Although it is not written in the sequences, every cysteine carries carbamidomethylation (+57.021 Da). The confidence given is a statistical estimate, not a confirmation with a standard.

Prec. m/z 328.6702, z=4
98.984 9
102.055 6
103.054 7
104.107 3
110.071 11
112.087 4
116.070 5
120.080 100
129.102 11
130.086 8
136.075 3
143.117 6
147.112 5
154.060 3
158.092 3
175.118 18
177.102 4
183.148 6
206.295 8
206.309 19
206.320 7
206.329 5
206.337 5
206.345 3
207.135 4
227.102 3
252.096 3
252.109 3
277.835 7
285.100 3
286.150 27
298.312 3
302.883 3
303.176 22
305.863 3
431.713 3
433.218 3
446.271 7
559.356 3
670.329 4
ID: KM(+15.99)RPFEGFQR
Confidence in the match: probable
Modifications: oxidation on M2
Chemical formula: C58H90N18O15S
Theoretical neutral mass: 1310.6554 Da
Explained intensity: 53%
Taxon: Mus musculus
Order not fixed by the main ion series: K1-P4, F5-G7
Peak assignments:
y1 175.118
y2 303.176
b4^3 177.102
b7^2 431.713
y1-17 158.092
y2-17 286.150
y3-17 433.218
immonium E 102.055
immonium R-17 112.087
immonium F 120.080

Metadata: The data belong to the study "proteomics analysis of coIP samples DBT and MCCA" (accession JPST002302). Biological source: Mus musculus. Recorded for this sample: genotype: wild type; treatment: IgG control pull-down. Digestion of the proteins employed trypsin. Fragmentation was carried out by HCD, with Q Exactive as the instrument.